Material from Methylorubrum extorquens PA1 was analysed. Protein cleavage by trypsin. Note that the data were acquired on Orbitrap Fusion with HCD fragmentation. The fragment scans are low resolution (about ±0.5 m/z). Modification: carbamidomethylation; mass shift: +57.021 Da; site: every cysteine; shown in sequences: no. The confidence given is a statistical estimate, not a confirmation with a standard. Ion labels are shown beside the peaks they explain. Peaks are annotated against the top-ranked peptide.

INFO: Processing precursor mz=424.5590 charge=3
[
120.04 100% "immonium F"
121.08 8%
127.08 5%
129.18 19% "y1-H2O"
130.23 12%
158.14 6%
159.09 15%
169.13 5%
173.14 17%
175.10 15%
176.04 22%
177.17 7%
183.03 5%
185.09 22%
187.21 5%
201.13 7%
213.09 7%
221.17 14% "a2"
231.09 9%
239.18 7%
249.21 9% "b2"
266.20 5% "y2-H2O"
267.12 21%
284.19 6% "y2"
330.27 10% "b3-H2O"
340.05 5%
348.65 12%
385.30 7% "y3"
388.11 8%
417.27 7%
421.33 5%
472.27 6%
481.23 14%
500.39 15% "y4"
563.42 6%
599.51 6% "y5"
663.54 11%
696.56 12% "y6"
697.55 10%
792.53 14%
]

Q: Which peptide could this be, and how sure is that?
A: FTVIDPVDTHK
Probability: 0.99
Also possible: none in contention

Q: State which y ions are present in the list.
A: y2, y3, y4, y5 and y6.

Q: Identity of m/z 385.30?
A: You are looking at y3 at m/z 385.30, which corresponds to the last 3 residues (THK), charge 1+.